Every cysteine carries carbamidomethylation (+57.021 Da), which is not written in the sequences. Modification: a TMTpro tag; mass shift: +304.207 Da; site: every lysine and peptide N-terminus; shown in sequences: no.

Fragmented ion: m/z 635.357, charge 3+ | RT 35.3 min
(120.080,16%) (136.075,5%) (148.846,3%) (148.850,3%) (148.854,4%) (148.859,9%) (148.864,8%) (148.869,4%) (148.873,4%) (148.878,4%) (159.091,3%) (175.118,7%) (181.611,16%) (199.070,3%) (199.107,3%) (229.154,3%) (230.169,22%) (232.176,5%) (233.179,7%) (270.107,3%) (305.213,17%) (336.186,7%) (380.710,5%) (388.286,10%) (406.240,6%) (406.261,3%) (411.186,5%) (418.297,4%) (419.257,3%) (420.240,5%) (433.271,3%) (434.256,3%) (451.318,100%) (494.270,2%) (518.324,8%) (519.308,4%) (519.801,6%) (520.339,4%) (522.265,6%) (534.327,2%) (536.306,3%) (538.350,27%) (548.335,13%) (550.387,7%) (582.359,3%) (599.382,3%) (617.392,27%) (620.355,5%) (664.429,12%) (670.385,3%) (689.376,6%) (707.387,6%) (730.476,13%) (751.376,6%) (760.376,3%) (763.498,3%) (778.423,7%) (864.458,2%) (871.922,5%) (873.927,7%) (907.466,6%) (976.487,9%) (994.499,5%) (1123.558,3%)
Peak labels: 451.318 y1; 550.387 y2; 664.429 y3; 763.498 y4; 420.240 b1; 519.308 b2; 620.355 b3; 707.387 b4; 778.423 b5; 907.466 b6; 994.499 b7; 689.376 b4-18; 976.487 b7-18; 1123.558 b8-18; 120.080 immonium F; 305.213 intact tag
Best match: DVTSAESFVNVK
Certainty: 99%
Close rivals: none
Molecular formula: C72[13C]14H140N16[15N]4O27
Calculated monoisotopic mass: 1903.0548 Da
Cleavages seen: 11 of 11
From protein: Ras-related protein Rab-35 (RAB35, Q15286)
Position in protein: 89-100
Peptide ends: one end was not made by the enzyme

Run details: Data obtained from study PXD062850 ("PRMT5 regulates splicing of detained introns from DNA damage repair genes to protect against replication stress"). Organism of origin: Homo sapiens. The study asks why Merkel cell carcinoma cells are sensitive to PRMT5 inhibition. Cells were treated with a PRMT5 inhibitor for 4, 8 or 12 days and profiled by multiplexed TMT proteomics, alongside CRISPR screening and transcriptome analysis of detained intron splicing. Conditions of this sample: material: Merkel cell carcinoma cells. The proteins underwent trypsin digestion. For these measurements the instrument was Orbitrap Eclipse and fragmentation was done by HCD.